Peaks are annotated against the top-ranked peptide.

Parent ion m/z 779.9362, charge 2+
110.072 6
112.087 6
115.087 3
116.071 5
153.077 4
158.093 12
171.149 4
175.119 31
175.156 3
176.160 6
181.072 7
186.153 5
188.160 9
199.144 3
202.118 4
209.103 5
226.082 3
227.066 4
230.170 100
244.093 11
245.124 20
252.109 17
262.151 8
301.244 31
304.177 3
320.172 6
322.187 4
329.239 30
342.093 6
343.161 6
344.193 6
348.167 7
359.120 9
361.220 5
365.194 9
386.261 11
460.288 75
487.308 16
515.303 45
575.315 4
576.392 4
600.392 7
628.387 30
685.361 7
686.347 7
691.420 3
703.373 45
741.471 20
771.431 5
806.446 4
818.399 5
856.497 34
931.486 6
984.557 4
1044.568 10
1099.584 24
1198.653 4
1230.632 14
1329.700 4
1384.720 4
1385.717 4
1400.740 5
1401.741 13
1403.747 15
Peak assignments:
- 175.12: y1
- 262.15: y2
- 361.22: y3
- 460.29: y4
- 575.32: y5
- 703.37: y6
- 818.40: y7
- 931.49: y8
- 1044.57: y9
- 1230.63: y11
- 329.24: b1
- 386.26: b2
- 515.30: b3
- 628.39: b4
- 741.47: b5
- 856.50: b6
- 984.56: b7
- 1099.58: b8
- 1198.65: b9
- 158.09: y1-NH3
- 245.12: y2-NH3
- 344.19: y3-NH3
- 685.36: y6-H2O
- 686.35: y6-NH3
- 301.24: a1
- 487.31: a3
- 600.39: a4
- 171.15: int(VV-CO)
- 199.14: int(VV)
- 244.09: int(DQ)
- 343.16: int(QDV)
- 359.12: int(DQD)
- 112.09: R-NH3 immonium
- 230.17: intact tag
Sequence: (tmt)-VGELLDQDVVSR
Conf.: 99%
Modifications: a TMT 6/10/11-plex tag on the N-terminus | Molecular formula: C64[13C]4H116N17[15N]O23 | Error: +0.8 ppm | Bond coverage: 11 of 11 | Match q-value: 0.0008 | Protein match: ADP-ribosylhydrolase ARH3 (Adprs, Q8CG72) | Observed mass: 1557.858 Da | Residues the ladder does not order: none

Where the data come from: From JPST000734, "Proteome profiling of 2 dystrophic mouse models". Sample species: Mus musculus. The sample: strain: C57BL/6 background; material: tibialis anterior muscle; health: mixed: healthy and Duchenne muscular dystrophy models; time: 80 weeks of age; multiplexed genotypes: wild type, mdx, mdx52 (3 mice each); fraction: IEF fraction 16. The digestion used trypsin. Acquisition: HCD on Q Exactive.